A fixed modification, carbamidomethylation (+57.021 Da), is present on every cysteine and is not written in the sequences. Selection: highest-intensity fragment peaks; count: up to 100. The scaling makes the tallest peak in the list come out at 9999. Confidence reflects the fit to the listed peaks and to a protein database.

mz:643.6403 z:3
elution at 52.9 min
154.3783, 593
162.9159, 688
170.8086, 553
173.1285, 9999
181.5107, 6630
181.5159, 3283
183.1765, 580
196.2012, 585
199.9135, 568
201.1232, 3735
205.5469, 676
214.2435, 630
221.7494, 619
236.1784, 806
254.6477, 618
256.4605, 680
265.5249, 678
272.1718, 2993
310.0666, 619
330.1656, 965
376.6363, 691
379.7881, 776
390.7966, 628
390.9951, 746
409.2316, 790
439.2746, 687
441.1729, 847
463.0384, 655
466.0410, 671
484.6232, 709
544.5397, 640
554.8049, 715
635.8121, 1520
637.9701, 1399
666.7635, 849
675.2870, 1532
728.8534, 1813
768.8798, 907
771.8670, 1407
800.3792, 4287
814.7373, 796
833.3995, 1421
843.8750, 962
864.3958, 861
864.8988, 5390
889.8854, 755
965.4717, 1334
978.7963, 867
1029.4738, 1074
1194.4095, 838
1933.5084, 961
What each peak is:
272.1718,y2
409.2316,y3
1029.4738,y7
635.8121,y9²⁺
771.8670,y13²⁺
800.3792,y14²⁺
864.8988,y15²⁺
201.1232,b2
330.1656,b3
965.4717,y7-CH4SO
173.1285,a2
637.9701,precursor-NH3³⁺
Best match: SLEGSGGALQWM(+15.99)TWHPR 0.90
Modifications: oxidation on M12
Monoisotopic mass: 1927.8999 Da
Share of listed intensity explained: 47%
Cleavages seen: 7 of 16
Order taken from the database: S1-L2, S5-A8, L9-Q10, W11-W14, P16-R17

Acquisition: Sample origin: Chlamydomonas reinhardtii. Sample conditions: strain: CC-4422 (dhc1b-3, mt+); genotype: dhc1b-3 temperature-sensitive dynein-2 heavy chain mutant; material: cilia; treatment: 34 °C for 10 hours, in situ DSSO cross-linking; medium: Tris-acetate-phosphate (TAP); extract: DSSO cross-linked peptides, size exclusion chromatography fraction; fraction: SEC B12. Digest: trypsin. The mass spectrometer was Orbitrap Eclipse.